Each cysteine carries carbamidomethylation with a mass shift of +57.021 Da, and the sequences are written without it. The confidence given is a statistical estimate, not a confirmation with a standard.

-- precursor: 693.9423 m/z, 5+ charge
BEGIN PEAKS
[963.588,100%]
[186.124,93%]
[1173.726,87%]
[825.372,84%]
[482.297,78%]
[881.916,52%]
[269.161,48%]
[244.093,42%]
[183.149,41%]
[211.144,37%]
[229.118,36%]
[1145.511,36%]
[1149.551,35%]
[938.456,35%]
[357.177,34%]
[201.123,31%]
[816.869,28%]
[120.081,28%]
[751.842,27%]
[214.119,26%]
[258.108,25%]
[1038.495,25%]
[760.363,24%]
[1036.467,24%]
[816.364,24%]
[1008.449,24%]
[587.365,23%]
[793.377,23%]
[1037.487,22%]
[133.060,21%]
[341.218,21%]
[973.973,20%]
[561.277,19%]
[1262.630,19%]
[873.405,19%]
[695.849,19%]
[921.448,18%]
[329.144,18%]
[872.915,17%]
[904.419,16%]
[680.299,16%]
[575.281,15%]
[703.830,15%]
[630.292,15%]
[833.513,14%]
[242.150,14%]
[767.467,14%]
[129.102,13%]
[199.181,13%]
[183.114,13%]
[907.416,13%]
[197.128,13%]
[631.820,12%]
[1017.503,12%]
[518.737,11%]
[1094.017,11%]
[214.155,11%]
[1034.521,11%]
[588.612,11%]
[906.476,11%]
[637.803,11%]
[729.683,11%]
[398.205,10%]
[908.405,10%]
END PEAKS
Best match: IDQLEGDHQLIQEALIFDNKHTNYTMEHI
Est. probability: 99%
Mods: none
Formula: C152H233N41O50S
Theoretical neutral mass: 3464.6671 Da
Error: +2.3 ppm
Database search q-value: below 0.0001
From protein: Alpha-actinin-1 (ACTN1, P12814)
Residues: 685-713
Annotation:
269.161,y2
398.205,y3
630.292,y5
1008.449,y8
1145.511,y9
751.842,y12++
825.372,y13++
881.916,y14++
938.456,y15++
973.973,y16++
1038.495,y17++
229.118,b2
357.177,b3
908.405,b8
1036.467,b9
518.737,b9++
1149.551,b10
575.281,b10++
1262.630,b11
631.820,b11++
695.849,b12++
760.363,b13++
816.364,y13-H2O++
872.915,y14-H2O++
873.405,y14-NH3++
1094.017,y18-NH3++
201.123,a2
214.155,int(QL-CO)
242.150,int(QL)
244.093,int(DQ)
258.108,int(QE)
329.144,int(QEA)
120.081,imm. F
816.869,y13-H2O++ M+1

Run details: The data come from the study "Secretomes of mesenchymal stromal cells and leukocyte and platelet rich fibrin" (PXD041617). Sampled organism(s): Homo sapiens. The sample: material: L-PRF conditioned medium; extract: conditioned medium, 3 kDa ultrafiltration. The protease here was trypsin. The instrument was LTQ Orbitrap Elite, and the fragmentation method was HCD.